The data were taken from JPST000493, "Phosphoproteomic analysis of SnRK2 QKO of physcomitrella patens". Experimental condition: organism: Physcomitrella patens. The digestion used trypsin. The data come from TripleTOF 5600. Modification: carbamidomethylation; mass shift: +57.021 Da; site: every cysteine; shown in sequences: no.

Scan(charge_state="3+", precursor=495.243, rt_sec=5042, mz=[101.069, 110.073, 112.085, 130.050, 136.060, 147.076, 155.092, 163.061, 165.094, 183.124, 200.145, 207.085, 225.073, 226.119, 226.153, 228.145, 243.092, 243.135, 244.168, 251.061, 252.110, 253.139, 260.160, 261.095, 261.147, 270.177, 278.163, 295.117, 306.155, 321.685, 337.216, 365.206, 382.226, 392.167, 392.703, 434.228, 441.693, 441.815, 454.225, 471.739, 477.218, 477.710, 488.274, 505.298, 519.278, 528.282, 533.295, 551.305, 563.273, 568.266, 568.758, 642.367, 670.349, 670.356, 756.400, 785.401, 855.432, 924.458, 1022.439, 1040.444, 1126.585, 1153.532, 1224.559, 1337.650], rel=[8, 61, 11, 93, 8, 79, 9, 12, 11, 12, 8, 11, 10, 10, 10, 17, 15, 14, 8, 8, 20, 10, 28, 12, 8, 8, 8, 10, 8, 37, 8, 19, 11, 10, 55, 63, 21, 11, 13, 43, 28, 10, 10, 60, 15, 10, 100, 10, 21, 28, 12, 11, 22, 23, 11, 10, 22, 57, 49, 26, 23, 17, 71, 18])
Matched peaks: y1+ +Q = 147.076, y2+ +L = 260.160, b2+ +RA = 228.145, b3+ +H = 365.206, b7++ = 441.693, b8++ +A = 477.218, b9+ +S = 1040.444, b10+ +I = 1153.532, b11+ +A = 1224.559, b12+ +L = 1337.650, y1-NH3+ = 130.050, y2-NH3+ = 243.135, b4-H3PO4+ = 434.228, b5-H3PO4+ = 533.295, b6-H3PO4+ = 670.356, b7-H3PO4++ = 392.703, b8-H3PO4+ = 855.432, b9-H2O+ = 1022.439, b9-H3PO4++ = 471.739, b10-H3PO4++ = 528.282, b10-H2O++ = 568.266, b10-NH3++ = 568.758, b11-H3PO4+ = 1126.585, internal HN = 252.110, H immonium = 110.073
Top candidate: RAHS[Phospho]VHNASIALQ
Assignment confidence: 0.99
Other contenders: none
Matched intensity: 63%
Measured neutral mass: 1482.707 Da